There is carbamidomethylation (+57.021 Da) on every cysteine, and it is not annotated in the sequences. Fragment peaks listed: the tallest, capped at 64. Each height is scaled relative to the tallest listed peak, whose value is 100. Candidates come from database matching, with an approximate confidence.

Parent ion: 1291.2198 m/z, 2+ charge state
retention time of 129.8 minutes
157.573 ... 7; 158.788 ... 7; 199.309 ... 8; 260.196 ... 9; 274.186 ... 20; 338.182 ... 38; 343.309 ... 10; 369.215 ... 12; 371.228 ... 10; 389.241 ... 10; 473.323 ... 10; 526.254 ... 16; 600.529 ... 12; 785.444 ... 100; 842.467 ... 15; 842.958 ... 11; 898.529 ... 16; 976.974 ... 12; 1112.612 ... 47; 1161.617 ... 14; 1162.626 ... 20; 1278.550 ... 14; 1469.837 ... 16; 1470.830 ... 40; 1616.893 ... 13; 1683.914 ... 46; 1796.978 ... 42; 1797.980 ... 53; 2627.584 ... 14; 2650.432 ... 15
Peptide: KLELSLGFSHPVIFDIPEGIEIK
How sure: 90%
Could also be: n/a
Modified residues: none
Chemical formula: C122H193N27O34
Monoisotopic mass: 2580.4203 Da
Error: +1.8 ppm
Protein match: Large ribosomal subunit protein uL6 (rplF, Q6MJ27)
Location: 103-125
Measured neutral mass: 2580.425 Da
Identified fragments:
157.573 ... 7 <?>; 158.788 ... 7 <?>; 199.309 ... 8 <?>; 260.196 ... 9 <y2+>; 274.186 ... 20 <?>; 338.182 ... 38 <?>; 343.309 ... 10 <?>; 369.215 ... 12 <?>; 371.228 ... 10 <b3+>; 389.241 ... 10 <y3+>; 473.323 ... 10 <?>; 526.254 ... 16 <internal PEGIE>; 600.529 ... 12 <?>; 785.444 ... 100 <y7+>; 842.467 ... 15 <b15++>; 842.958 ... 11 <?>; 898.529 ... 16 <y8+>; 976.974 ... 12 <?>; 1112.612 ... 47 <b10+>; 1161.617 ... 14 <b21++>; 1162.626 ... 20 <?>; 1278.550 ... 14 <?>; 1469.837 ... 16 <y13+>; 1470.830 ... 40 <?>; 1616.893 ... 13 <?>; 1683.914 ... 46 <b15+>; 1796.978 ... 42 <b16+>; 1797.980 ... 53 <b16+ iso1>; 2627.584 ... 14 <?>; 2650.432 ... 15 <?>

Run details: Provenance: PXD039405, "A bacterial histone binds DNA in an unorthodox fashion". Sample conditions: organism: Bdellovibrio bacteriovorus; material: cells; extract: whole cell extract; method: Q Exactive, HCD, 120 min gradient. Peptides were generated by digestion with trypsin. Fragmentation | HCD.